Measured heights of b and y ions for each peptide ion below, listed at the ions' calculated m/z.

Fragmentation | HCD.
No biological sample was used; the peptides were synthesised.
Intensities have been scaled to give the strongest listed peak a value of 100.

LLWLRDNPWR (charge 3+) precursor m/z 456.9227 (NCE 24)
227.1754 [7] [b2]
422.2146 [2] [y6(2+)]
458.2510 [1] [y3]
478.7567 [10] [y7(2+)]
571.7963 [100] [y8(2+)]
572.2939 [65] [y4]
628.3384 [21] [y9(2+)]

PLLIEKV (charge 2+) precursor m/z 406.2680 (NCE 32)
118.0863 [16] [y1]
211.1441 [100] [b2]
246.1812 [69] [y2]
324.2282 [63] [b3]
375.2238 [41] [y3]
437.3122 [11] [b4]
488.3079 [21] [y4]
566.3548 [7] [b5]
601.3920 [39] [y5]
714.4760 [24] [y6]

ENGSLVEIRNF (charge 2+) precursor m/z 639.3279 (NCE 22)
166.0863 [11] [y1]
244.0928 [9] [b2]
280.1292 [7] [y2]
301.1143 [4] [b3]
388.1463 [7] [b4]
389.2163 [1] [y6(2+)]
436.2303 [34] [y3]
445.7584 [1] [y7(2+)]
501.2303 [8] [b5]
517.7851 [2] [y9(2+)]
549.3143 [34] [y4]
556.7884 [4] [b10(2+)]
574.8066 [2] [y10(2+)]
600.2988 [9] [b6]
678.3569 [100] [y5]
729.3414 [5] [b7]
777.4254 [77] [y6]
842.4254 [3] [b8]
890.5094 [27] [y7]
977.5414 [10] [y8]
998.5266 [6] [b9]
1034.5629 [22] [y9]

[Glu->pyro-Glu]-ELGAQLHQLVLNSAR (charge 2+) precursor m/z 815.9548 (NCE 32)
175.1190 [100] [y1]
225.1234 [5] [b2]
246.1561 [6] [y2]
282.1448 [22] [b3]
333.1881 [15] [y3]
353.1819 [65] [b4]
447.2310 [27] [y4]
481.2405 [57] [b5]
519.2961 [45] [y9(2+)]
560.3151 [45] [y5]
575.8382 [11] [y10(2+)]
594.3246 [19] [b6]
639.8675 [6] [y11(2+)]
659.3835 [41] [y6]
703.8968 [9] [y13(2+)]
731.3835 [26] [b7]
772.4676 [62] [y7]
859.4421 [29] [b8]
900.5261 [81] [y8]
1037.5851 [67] [y9]
1071.5946 [14] [b10]
1150.6691 [20] [y10]
1184.6786 [4] [b11]
1278.7277 [2] [y11]

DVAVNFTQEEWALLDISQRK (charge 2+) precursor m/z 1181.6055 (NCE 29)
215.1026 [33] [b2]
286.1397 [100] [b3]
303.2139 [8] [y2]
385.2082 [33] [b4]
499.2511 [17] [b5]
518.3045 [42] [y4]
631.3886 [67] [y5]
646.3195 [25] [b6]
746.4155 [50] [y6]
859.4996 [42] [y7]
972.5837 [33] [y8]
989.5051 [8] [y16(2+)]
1004.4683 [8] [b9]
1043.6207 [42] [y9]
1229.7001 [25] [y10]
1358.7427 [17] [y11]
1487.7853 [25] [y12]
1615.8439 [17] [y13]
1616.7955 [33] [b14]
1716.8915 [17] [y14]

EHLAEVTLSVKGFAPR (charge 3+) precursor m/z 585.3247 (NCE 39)
175.1190 [46] [y1]
226.1186 [10] [b4(2+)]
267.1088 [64] [b2]
272.1717 [18] [y2]
338.2005 [10] [y6(2+)]
343.2088 [8] [y3]
380.1928 [29] [b3]
390.6980 [3] [b7(2+)]
431.2507 [6] [y8(2+)]
451.2299 [9] [b4]
487.7927 [5] [y9(2+)]
490.2773 [13] [y4]
538.3166 [8] [y10(2+)]
547.2987 [100] [y5]
580.2725 [15] [b5]
587.8508 [7] [y11(2+)]
652.3721 [6] [y12(2+)]
675.3937 [59] [y6]
679.3409 [13] [b6]
687.8906 [6] [y13(2+)]
774.4621 [24] [y7]
861.4941 [57] [y8]
974.5782 [18] [y9]
980.5048 [4] [b9]
1075.6259 [27] [y10]
1174.6942 [5] [y11]
1303.7368 [3] [y12]

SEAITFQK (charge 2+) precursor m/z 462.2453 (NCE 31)
147.1128 [11] [y1]
217.0819 [100] [b2]
275.1714 [24] [y2]
288.1190 [35] [b3]
422.2398 [28] [y3]
523.2875 [70] [y4]
636.3715 [30] [y5]
707.4086 [85] [y6]
777.3777 [33] [b7]
836.4512 [4] [y7]

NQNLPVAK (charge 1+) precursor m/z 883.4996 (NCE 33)
147.1128 [3] [y1]
218.1499 [15] [y2]
243.1088 [42] [b2]
317.2183 [2] [y3]
357.1517 [47] [b3]
414.2711 [100] [y4]
470.2358 [28] [b4]
527.3552 [10] [y5]
567.2885 [4] [b5]
641.3981 [8] [y6]
666.3569 [3] [b6]
737.3940 [3] [b7]
769.4567 [2] [y7]

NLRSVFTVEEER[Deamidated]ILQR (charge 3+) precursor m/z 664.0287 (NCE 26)
175.1190 [44] [y1]
228.1343 [3] [b2]
303.1775 [84] [y2]
343.7190 [2] [y5(2+)]
384.2354 [3] [b3]
408.2403 [6] [y6(2+)]
409.7296 [16] [b7(2+)]
416.2616 [100] [y3]
459.2638 [20] [b8(2+)]
472.7616 [2] [y7(2+)]
523.7851 [29] [b9(2+)]
529.3456 [79] [y4]
537.2829 [10] [y8(2+)]
570.3358 [24] [b5]
586.8171 [3] [y9(2+)]
588.3064 [22] [b10(2+)]
637.3409 [2] [y10(2+)]
652.8277 [27] [b11(2+)]
686.4308 [36] [y5]
717.4042 [41] [b6]
731.3702 [22] [b12(2+)]
787.9123 [12] [b13(2+)]
815.4734 [35] [y6]
818.4519 [79] [b7]
881.9760 [9] [y14(2+)]
917.5203 [91] [b8]
944.5160 [41] [y7]
1046.5629 [50] [b9]
1073.5586 [33] [y8]
1175.6055 [22] [b10]
1304.6481 [9] [b11]

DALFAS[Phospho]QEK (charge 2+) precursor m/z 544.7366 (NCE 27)
147.1128 [14] [y1]
187.0713 [74] [b2]
276.1554 [5] [y2]
300.1554 [62] [b3]
395.1626 [9] [y6(2+)]
404.2140 [6] [y3]
447.2238 [8] [b4]
451.7046 [29] [y7(2+)]
571.2123 [18] [y4]
642.2495 [37] [y5]
789.3179 [100] [y6]
902.4019 [27] [y7]

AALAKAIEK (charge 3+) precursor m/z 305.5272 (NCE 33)
143.0815 [36] [b2]
147.1128 [80] [y1]
256.1656 [8] [b3]
276.1554 [72] [y2]
294.6894 [13] [y5(2+)]
330.2080 [14] [y6(2+)]
386.7500 [9] [y7(2+)]
389.2395 [53] [y3]
422.2686 [2] [y8(2+)]
455.2976 [17] [b5]
460.2766 [100] [y4]
588.3715 [47] [y5]
659.4086 [71] [y6]
772.4927 [3] [y7]